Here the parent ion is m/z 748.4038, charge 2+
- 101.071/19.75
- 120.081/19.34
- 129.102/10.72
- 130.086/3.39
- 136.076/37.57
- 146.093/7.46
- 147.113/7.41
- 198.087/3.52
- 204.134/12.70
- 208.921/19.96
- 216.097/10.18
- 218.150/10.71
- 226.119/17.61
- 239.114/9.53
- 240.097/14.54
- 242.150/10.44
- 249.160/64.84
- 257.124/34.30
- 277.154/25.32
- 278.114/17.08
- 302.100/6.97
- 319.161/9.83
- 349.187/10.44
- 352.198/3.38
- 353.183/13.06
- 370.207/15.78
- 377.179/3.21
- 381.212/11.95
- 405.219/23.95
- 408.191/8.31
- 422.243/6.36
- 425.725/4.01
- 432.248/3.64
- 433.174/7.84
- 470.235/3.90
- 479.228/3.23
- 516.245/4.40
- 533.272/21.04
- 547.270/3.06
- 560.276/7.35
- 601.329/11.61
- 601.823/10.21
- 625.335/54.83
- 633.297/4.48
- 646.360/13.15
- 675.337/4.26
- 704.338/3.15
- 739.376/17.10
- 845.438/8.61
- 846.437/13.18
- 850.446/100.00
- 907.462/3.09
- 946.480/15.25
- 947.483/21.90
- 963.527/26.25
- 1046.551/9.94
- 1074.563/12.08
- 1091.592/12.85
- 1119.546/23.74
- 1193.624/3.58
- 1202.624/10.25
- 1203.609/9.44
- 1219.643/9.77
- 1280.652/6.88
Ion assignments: y1 +K = 147.113, y2 +A = 218.150, y3 +Y = 381.212, y5 +PF = 625.335, y7 +PQ = 850.446, y7++ = 425.725, y8 +L = 963.527, y9 +Q = 1091.592, y10 +Q = 1219.643, b2 +YI = 277.154, b4 +QQ = 533.272, b5 +L = 646.360, y1-H2O = 129.102, y1-NH3 = 130.086, y9-NH3 = 1074.563, y10-NH3 = 1202.624, b4-NH3 = 516.245, a2 = 249.160, internal PQ = 226.119, internal IQ = 242.150, internal QQ = 257.124, internal IQQ = 370.207, internal PFY = 408.191, internal PFYA = 479.228, internal PQPFYA = 704.338, Q immonium = 101.071, F immonium = 120.081, Y immonium = 136.076
Best match: YIQQLPQPFYAK
How sure: fair, 80%
Competing matches: YLQQLPQPFYAK, speculative, 20%
Probably mixed in: QSSFVTGLQDIDGK, charge 2, m/z 747.88; its peaks: y2 = 204.134, b2 = 216.097, y3 = 319.161, y4 = 432.248, y5 = 547.270, y8 = 845.438, y9 = 946.480

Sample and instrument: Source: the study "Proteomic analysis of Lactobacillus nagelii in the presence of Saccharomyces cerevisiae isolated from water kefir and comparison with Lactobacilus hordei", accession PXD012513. Label-free proteomics of water kefir lactic acid bacteria (Lactobacillus nagelii and Lactobacillus hordei) grown alone or in co-culture with Saccharomyces cerevisiae, to predict metabolic exchange between bacteria and yeast. Cultures were grown in water kefir medium for 10 h in triplicate; this dataset holds a single-culture L. hordei run. Sample conditions: organism: Liquorilactobacillus hordei; strain: TMW 1.1822; material: whole culture cells; treatment: none (single culture); time: 10 hour; medium: water kefir medium. The protease here was trypsin. Mass spectrometer: Q Exactive HF. Fragmentation method: HCD.